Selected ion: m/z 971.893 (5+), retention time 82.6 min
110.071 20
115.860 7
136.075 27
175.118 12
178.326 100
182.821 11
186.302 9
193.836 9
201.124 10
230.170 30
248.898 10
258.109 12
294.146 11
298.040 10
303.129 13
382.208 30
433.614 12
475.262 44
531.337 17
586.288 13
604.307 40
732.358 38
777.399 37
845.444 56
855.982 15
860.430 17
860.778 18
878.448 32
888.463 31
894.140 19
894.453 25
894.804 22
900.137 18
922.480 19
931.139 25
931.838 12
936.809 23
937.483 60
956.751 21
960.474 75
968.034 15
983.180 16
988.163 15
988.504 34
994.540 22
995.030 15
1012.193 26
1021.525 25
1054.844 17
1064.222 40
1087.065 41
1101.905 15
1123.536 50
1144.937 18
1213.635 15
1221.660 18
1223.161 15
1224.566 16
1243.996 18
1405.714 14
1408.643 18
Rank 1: (tmt)-STLMDTLFNTK(tmt)FEGEPATHTQPGVQLQSNTYDLQESNVR
Confidence: 0.90
Modified residues: a TMT 6/10/11-plex tag on the N-terminus and a TMT 6/10/11-plex tag on K11
Molecular formula: C205[13C]8H334N54[15N]2O71S
Theoretical neutral mass: 4854.4176 Da
Matched intensity: 51%
Backbone bonds with an ion: 17 of 38
From protein: Septin-6 (SEPTIN6, Q14141)
Neutral mass: 4854.429 Da
Interpreted peaks:
- 960.47: y8
- 845.44: y7
- 1123.54: y9
- 475.26: y4
- 1087.07: b15²⁺
- 604.31: y5
- 732.36: y6
- 777.40: b5
- 988.50: b23³⁺ isotope
- 878.45: b6
- 382.21: int(QPGV)
- 230.17: intact tag
- 136.08: immonium Y
- 936.81: b21³⁺
- 110.07: immonium H
- 894.14: b20³⁺
- 1408.64: y12-NH3
- 860.43: b19³⁺
- 531.34: b3
- 1224.57: y10
- 855.98: b11²⁺
- 988.16: b23³⁺
- 303.13: int(SNT)
- 586.29: y5-H2O
- 175.12: y1
- 258.11: int(QE)
- 294.15: y5-NH3²⁺

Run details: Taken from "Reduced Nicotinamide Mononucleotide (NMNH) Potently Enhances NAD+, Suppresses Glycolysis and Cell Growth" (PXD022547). The sample was taken from Homo sapiens. The peptides result from digestion with trypsin. Which instrument and fragmentation? Orbitrap Fusion Lumos and HCD.